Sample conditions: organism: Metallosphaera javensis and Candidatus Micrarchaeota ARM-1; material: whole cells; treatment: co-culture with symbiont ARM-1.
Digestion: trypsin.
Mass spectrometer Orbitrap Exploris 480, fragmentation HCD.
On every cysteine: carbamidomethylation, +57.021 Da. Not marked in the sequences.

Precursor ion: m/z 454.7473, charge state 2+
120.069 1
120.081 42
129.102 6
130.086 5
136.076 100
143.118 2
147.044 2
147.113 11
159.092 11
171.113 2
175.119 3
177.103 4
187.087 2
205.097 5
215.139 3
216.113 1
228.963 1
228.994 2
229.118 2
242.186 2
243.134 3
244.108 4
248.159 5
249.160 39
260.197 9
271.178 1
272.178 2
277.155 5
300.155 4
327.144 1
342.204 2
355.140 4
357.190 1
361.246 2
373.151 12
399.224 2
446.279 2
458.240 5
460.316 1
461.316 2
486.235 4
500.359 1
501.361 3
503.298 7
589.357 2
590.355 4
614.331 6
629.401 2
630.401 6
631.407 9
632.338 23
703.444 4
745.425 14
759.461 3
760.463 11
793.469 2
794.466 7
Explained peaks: 147.11 -> y1 +K, 260.20 -> y2 +I, 446.28 -> y3 +W, 503.30 -> y4 +G, 632.34 -> y5 +E, 745.43 -> y6 +L, 277.16 -> b2 +YL, 129.10 -> y1-H2O, 130.09 -> y1-NH3, 242.19 -> y2-H2O, 614.33 -> y5-H2O, 249.16 -> a2, 215.14 -> int LE-CO, 216.11 -> int GW-CO, 243.13 -> int LE, 244.11 -> int GW, 300.16 -> int LEG, 355.14 -> int EGW-H2O, 357.19 -> int GWI, 373.15 -> int EGW, 486.24 -> int LEGW, 136.08 -> Imm-Y, 159.09 -> Imm-W
Interpretation: YLEGWIK [very high]
Calculated monoisotopic mass: 907.4804 Da
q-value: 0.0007